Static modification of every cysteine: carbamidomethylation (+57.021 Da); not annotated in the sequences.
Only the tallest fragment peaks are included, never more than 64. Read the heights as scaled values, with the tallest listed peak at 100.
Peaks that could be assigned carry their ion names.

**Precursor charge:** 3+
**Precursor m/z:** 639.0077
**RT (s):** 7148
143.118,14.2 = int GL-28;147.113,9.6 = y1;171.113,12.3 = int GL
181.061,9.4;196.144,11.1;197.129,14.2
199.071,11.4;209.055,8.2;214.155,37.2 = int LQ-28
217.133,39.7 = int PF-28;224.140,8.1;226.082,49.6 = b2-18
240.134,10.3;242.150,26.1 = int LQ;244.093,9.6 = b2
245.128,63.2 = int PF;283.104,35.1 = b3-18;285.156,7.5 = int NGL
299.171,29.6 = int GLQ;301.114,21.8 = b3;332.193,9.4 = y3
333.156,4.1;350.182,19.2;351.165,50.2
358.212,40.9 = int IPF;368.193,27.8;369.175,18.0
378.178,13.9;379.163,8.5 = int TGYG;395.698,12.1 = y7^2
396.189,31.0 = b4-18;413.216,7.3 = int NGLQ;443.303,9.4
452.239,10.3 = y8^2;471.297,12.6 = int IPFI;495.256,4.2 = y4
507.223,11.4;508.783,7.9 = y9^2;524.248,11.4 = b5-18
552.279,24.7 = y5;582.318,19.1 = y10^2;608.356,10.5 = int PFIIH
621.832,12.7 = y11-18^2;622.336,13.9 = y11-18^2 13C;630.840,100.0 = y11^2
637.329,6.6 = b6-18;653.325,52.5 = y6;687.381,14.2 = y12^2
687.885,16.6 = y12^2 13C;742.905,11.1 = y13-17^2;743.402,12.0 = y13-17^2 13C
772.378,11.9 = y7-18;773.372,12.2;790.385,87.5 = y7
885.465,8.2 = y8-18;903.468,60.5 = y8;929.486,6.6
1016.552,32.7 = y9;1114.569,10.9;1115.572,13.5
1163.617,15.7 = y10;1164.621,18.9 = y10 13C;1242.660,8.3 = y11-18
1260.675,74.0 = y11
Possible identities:
- ENGLQIPFIIHTGYGQK [near certain, 99%]
Modified residues: none; Theoretical neutral mass: 1913.9999 Da; Mass error: +0.7 ppm; Bonds covered: 13 of 16; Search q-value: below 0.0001; Measured neutral mass: 1914.001 Da

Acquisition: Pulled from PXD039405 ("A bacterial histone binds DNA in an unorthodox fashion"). Sample conditions: organism: Bdellovibrio bacteriovorus; material: cells; extract: whole cell extract; method: Q Exactive, HCD, 120 min gradient. Proteins were cut into peptides with trypsin. Fragmented using HCD.